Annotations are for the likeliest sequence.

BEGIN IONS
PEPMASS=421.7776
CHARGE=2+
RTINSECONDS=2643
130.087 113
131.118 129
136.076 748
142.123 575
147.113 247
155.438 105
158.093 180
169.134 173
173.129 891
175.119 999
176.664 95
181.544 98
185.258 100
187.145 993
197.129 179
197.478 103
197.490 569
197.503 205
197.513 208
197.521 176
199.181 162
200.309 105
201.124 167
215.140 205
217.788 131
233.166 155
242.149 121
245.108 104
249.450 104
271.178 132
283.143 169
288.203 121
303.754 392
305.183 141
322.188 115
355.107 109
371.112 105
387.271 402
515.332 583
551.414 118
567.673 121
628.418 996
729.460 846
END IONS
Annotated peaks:
mz,ion
175.12,y1 +R
288.20,y2 +L
387.27,y3 +V
515.33,y4 +Q
628.42,y5 +L
729.46,y6 +T
215.14,b2 +LT
158.09,y1-NH3
271.18,y2-NH3
197.13,b2-H2O
187.15,a2
242.15,LQ internal
Proposed peptide: LTLQVLR [0.99]
Chemical formula: C38H71N11O10 | Calculated monoisotopic mass: 841.5385 Da | Matched intensity: 46% | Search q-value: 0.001 | From protein: Pyrin (MEFV, F7E3J7) | Position in protein: 69-75 | Species: Equus caballus | Order taken from the database: none

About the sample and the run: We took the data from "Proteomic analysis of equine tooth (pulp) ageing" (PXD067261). Organism of origin: Equus caballus. Digestion was done with trypsin. The measurements were made on Q Exactive HF.